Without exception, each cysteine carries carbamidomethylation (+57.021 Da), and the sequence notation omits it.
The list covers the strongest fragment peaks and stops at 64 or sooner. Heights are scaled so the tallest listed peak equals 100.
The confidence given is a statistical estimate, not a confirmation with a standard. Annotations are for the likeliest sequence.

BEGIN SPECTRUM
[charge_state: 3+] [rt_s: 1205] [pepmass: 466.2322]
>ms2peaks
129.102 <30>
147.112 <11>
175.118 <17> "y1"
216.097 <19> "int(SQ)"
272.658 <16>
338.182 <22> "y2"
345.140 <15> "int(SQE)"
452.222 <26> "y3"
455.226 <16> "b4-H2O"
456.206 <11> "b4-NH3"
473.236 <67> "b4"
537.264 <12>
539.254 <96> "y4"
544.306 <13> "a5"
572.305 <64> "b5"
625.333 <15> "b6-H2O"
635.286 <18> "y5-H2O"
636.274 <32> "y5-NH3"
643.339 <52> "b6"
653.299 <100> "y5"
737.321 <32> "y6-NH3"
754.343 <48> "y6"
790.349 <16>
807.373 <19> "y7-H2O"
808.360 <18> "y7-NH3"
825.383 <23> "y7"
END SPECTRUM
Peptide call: KSQEVATNSNYR, 0.99
PTMs: none
Chemical formula: C57H93N19O22
Precursor mass error: +0.4 ppm
Share of listed intensity explained: 89%
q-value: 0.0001
Taxon: Mus musculus
Observed mass: 1395.675 Da
Order not fixed by the main ion series: K1-E4

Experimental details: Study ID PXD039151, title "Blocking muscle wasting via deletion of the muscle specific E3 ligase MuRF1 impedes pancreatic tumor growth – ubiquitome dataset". Sample source (organism): Mus musculus. Digest: trypsin. MS/MS on Orbitrap Fusion Lumos, fragmentation by HCD.